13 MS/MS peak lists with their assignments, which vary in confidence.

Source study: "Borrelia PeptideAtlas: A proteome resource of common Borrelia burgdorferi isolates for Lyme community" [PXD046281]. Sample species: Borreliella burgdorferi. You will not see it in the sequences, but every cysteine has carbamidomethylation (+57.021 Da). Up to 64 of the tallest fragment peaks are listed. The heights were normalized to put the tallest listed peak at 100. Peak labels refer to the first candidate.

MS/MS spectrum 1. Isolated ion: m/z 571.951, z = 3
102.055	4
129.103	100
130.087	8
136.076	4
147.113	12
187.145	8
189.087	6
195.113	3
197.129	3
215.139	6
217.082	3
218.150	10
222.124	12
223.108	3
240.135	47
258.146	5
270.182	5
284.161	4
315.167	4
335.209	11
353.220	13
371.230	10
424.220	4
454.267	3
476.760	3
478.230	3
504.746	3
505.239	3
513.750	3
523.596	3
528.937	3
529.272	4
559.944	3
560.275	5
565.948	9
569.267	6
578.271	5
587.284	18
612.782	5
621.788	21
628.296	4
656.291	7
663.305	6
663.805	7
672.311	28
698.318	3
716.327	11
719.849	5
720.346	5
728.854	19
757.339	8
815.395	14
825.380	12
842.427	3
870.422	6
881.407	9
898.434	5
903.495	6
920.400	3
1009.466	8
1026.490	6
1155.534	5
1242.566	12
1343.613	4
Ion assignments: nothing assigned
Call: not identified

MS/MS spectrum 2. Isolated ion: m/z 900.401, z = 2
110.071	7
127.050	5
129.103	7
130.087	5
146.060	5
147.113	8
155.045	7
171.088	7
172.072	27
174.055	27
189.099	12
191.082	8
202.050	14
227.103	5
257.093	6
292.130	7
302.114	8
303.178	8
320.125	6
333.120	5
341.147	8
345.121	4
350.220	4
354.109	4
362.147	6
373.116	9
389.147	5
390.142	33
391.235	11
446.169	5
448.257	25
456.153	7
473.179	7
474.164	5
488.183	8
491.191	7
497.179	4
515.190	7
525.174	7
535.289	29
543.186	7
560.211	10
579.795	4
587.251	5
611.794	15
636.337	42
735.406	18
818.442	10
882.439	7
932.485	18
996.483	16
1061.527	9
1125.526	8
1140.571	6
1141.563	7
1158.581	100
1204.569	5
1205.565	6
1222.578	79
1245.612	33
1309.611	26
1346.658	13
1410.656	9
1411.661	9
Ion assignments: nothing assigned
Call: unidentified

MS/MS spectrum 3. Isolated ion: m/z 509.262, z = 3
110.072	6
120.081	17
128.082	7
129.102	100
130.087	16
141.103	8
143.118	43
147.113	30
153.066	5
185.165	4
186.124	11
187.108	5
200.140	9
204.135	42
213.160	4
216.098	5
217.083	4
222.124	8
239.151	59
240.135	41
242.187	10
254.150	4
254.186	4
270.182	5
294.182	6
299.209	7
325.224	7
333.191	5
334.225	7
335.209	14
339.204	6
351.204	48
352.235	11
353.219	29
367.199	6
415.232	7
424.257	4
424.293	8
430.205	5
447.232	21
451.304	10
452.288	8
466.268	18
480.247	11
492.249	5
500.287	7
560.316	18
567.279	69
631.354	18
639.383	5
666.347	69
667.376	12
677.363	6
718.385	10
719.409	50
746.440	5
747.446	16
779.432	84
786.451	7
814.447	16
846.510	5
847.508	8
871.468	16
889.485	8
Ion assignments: nothing assigned
Call: unassigned

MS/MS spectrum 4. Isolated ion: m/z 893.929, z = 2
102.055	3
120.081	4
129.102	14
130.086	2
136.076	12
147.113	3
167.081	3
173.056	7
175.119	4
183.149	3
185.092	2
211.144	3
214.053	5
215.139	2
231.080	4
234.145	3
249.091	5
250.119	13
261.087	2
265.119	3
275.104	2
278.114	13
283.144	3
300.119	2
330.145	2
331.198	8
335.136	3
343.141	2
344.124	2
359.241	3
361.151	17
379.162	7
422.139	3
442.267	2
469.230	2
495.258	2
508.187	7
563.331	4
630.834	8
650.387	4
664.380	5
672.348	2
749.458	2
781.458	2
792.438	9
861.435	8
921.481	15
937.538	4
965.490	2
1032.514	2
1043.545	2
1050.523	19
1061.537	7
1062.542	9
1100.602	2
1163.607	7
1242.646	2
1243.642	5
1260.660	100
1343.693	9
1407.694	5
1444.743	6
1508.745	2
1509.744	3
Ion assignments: nothing assigned
Call: no peptide assigned

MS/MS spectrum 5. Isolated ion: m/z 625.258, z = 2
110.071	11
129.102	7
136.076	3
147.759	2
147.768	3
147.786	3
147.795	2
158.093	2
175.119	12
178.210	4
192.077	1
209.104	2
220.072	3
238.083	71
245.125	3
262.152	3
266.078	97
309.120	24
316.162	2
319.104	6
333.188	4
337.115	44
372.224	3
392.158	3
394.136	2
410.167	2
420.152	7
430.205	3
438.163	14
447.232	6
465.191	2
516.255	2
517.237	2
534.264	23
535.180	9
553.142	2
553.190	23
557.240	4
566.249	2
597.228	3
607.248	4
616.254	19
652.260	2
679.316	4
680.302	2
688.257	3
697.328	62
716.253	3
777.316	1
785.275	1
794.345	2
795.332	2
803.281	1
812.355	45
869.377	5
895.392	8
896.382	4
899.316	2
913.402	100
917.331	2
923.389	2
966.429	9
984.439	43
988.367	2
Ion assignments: nothing assigned
Call: no reliable match

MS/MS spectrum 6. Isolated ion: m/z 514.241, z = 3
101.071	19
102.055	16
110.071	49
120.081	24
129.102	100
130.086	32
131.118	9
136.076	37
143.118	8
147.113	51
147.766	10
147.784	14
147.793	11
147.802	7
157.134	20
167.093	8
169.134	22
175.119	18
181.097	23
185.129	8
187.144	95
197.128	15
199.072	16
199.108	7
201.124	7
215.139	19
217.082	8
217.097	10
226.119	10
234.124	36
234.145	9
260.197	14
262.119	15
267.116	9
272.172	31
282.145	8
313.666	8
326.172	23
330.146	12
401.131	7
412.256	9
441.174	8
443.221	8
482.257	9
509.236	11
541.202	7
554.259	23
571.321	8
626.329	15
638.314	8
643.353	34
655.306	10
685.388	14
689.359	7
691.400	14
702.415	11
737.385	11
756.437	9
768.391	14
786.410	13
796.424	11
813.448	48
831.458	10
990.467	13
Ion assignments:
ion	m/z
b2++	129.102
y3++	187.144
y1+	147.113
imm(Y)	136.076
y1-NH3+	130.086
imm(E)	102.055
y2+	260.197
b8++	541.202
Call: KKGEDY(+79.97)IS(+79.97)SLIK
Confidence: likely
Runners-up: KKGEDY(+79.97)ISS(+79.97)LIK (unlikely); KKGEDYIS(+79.97)S(+79.97)LIK (unlikely)
The doubt is over which residue is modified.

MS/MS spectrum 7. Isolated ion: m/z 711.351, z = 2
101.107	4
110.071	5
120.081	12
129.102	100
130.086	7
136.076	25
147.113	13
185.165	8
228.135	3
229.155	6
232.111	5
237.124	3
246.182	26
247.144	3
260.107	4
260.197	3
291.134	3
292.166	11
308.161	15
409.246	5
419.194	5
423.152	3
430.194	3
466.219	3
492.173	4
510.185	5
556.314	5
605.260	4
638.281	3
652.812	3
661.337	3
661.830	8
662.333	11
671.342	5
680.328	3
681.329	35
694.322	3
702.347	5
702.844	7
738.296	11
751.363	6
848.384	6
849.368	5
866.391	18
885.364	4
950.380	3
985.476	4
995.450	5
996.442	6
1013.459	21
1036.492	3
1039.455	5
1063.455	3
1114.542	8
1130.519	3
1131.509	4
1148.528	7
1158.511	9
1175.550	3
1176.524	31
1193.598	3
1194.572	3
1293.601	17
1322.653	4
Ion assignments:
ion	m/z
y1-H2O+	129.102
b9+	1176.524
y2+	246.182
imm(Y)	136.076
y10+	1293.601
y1+	147.113
b9-H2O+	1158.511
a9+	1148.528
prec-NH3++	702.844
y1-NH3+	130.086
y2-NH3+	229.155
prec-H2O++	702.347
a1+	101.107
b8+	1063.455
b10++	638.281
y9+	1194.572
int. N(+0.98)KAD	430.194
Call: KVN(+0.98)KADY(+79.97)YIVK
Confidence: probable
Runners-up: KVN(+0.98)KADYY(+79.97)IVK (unlikely)
The doubt is over which residue is modified.

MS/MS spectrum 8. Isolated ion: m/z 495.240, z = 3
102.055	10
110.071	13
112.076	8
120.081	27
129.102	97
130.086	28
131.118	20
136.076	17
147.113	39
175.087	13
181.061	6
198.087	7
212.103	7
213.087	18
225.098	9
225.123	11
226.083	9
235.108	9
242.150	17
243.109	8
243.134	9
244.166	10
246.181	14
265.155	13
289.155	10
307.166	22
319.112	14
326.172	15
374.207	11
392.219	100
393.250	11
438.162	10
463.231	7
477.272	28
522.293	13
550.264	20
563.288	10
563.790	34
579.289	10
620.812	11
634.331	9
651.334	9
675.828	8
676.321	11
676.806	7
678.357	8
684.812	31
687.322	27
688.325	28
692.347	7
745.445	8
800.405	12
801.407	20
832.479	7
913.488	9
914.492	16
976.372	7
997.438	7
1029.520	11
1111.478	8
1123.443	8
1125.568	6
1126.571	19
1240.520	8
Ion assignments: nothing assigned
Call: unknown

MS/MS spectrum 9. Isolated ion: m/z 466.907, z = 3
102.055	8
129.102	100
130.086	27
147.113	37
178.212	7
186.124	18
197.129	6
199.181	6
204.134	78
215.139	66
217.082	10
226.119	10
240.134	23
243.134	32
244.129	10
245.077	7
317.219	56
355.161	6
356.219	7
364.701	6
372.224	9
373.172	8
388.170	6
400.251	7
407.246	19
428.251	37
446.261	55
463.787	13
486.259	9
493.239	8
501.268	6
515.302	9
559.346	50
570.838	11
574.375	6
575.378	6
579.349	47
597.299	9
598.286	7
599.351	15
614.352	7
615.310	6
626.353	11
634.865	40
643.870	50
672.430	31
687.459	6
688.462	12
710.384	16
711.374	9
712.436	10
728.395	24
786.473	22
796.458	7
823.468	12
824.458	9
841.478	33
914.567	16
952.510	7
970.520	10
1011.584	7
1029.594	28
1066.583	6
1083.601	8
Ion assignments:
ion	m/z
y2+	204.134
y3+	317.219
y4+	446.261
y5+	559.346
y4-H2O+	428.251
y6+	672.430
y7+	786.473
y2-H2O+	186.124
imm(E)	102.055
int. LLE	356.219
Call: (+42.01)-IY(+79.97)VNNLLELKG isolated at M+1
Confidence: likely
Runners-up: (+42.01)-IY(+79.97)VN(+0.98)NLLELKG (unlikely)
The extra dalton could be deamidation or an isotope peak.

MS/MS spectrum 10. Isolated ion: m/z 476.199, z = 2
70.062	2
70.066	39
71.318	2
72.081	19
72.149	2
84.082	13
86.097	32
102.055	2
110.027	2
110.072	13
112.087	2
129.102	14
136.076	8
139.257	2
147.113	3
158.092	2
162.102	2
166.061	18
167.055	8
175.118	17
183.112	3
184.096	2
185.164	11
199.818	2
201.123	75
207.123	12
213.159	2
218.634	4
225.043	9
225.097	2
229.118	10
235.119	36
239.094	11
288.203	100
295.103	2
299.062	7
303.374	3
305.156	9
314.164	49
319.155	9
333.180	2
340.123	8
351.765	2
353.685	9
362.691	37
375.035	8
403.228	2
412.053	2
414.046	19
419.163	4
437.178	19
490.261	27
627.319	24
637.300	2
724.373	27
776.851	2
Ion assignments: nothing assigned
Call: no reliable match

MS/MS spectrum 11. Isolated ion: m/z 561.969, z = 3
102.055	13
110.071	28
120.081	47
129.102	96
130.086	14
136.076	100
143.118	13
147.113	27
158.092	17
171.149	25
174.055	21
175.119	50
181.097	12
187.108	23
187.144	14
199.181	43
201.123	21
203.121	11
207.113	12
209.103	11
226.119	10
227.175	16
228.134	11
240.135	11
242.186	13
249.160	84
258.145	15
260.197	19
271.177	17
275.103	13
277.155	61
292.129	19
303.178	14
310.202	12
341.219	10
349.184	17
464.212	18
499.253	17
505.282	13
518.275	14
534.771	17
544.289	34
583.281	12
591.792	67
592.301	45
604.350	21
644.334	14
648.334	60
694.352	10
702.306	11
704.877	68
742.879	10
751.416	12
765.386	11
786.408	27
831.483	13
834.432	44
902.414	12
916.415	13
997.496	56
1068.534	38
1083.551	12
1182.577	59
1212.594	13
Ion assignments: nothing assigned
Call: unassigned

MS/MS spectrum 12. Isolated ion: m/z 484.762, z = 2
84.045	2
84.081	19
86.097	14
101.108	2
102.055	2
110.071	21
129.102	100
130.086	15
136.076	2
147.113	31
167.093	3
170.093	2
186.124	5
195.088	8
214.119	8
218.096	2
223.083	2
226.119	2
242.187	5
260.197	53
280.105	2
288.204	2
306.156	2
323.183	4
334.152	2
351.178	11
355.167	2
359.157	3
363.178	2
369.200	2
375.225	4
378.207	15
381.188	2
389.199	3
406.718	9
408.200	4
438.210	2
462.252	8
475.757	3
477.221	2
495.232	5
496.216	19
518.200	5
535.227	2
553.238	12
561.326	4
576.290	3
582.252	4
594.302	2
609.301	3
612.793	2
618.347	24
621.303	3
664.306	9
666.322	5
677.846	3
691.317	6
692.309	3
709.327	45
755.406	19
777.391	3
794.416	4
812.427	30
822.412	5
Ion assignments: nothing assigned
Call: no peptide assigned

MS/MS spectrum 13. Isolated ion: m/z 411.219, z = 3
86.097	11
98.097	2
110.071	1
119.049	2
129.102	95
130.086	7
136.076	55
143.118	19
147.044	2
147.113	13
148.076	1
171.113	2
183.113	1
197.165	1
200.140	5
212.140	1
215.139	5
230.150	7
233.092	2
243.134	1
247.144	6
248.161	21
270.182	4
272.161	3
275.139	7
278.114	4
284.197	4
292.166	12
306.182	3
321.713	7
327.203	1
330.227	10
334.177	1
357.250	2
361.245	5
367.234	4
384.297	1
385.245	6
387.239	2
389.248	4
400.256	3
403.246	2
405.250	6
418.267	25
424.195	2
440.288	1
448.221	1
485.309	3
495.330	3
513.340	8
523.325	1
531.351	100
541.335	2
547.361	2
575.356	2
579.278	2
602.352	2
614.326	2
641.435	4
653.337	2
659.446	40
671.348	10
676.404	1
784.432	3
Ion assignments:
ion	m/z
y1-H2O+	129.102
imm(Y)	136.076
y4+	418.267
y2+	248.161
y1+	147.113
imm(L/I)	86.097
y1-NH3+	130.086
y2-H2O+	230.150
b3+	405.250
y3+	361.245
b4-NH3++	278.114
y4-H2O+	400.256
int. GLT	272.161
b3-H2O+	387.239
Call: IYKS(+79.97)LEGLTK
Confidence: probable
Runners-up: IY(+79.97)KSLEGLTK (unlikely)
The doubt is over which residue is modified.